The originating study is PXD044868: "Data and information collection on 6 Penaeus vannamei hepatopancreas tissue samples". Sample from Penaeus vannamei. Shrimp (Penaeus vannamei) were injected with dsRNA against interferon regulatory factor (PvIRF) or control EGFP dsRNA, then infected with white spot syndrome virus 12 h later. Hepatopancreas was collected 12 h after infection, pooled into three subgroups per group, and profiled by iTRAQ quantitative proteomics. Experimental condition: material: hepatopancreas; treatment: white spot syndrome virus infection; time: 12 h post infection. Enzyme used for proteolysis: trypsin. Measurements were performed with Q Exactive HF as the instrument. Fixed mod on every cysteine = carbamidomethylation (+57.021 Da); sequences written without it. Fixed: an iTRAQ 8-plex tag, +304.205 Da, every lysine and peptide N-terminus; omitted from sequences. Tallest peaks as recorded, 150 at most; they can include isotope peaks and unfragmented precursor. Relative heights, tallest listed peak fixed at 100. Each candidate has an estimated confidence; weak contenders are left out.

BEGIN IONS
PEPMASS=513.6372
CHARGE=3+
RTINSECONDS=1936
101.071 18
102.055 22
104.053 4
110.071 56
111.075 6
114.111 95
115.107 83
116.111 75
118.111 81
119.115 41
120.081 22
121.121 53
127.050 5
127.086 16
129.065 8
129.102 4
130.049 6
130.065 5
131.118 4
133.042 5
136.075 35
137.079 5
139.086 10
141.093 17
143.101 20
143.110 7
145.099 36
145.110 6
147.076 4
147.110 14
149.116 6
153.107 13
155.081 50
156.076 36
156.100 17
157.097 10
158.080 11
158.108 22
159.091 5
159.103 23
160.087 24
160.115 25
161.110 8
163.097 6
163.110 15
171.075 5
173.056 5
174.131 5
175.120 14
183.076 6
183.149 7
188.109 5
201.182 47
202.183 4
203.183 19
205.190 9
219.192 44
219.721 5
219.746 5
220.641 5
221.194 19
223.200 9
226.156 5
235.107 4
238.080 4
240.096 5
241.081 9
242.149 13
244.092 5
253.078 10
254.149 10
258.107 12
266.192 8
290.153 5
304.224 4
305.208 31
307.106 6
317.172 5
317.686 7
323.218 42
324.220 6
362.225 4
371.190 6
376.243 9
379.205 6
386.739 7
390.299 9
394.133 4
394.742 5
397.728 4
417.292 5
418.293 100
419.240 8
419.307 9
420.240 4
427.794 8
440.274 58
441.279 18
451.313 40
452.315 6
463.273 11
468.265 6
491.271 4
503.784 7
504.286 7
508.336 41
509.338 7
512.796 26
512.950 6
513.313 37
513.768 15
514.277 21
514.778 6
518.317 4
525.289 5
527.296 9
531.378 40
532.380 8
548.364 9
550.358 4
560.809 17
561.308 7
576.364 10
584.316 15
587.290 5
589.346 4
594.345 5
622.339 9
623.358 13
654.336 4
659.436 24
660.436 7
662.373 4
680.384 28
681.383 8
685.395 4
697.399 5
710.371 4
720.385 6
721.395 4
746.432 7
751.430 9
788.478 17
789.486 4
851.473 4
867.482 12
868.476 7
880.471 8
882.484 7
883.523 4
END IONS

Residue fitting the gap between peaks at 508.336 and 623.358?
Between the peaks lies a gap of 115.022, matching aspartate (D), for which the residue mass is 115.027.

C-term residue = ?
Lysine, written K.

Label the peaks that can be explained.
y1 +K at 451.313, y2 +G at 508.336, y3 +D at 623.358, y4 +G at 680.384, y6 +EA at 880.471, b1 +I at 418.293, b2 +I at 531.378, b3 +Q at 659.436, b4 +E at 788.478, y4-H2O at 662.373, a1 at 390.299, int(EAG-H2O) at 240.096, int(AGD) at 244.092, int(EAG) at 258.107, int(IQE) at 371.190, imm Q at 101.071, imm E at 102.055, intact tag at 305.208, reporter ion at 114.111, reporter ion at 115.107, reporter ion at 116.111, reporter ion at 118.111, reporter ion at 119.115, reporter ion at 121.121, y1 isotope at 452.315, y2 isotope at 509.338, b2 isotope at 532.380, b3 isotope at 660.436, y4 isotope at 681.383, b4 isotope at 789.486

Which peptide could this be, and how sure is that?
IIQEAGDGK, confident

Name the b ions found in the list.
b1, b2, b3 and b4.

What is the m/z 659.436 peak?
m/z 659.436 corresponds to b3, i.e. the first 3 residues (IIQ), charge 1+.

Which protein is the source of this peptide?
Pescadillo homolog (C7M84_009561, A0A423T6M4), residues 251 to 259.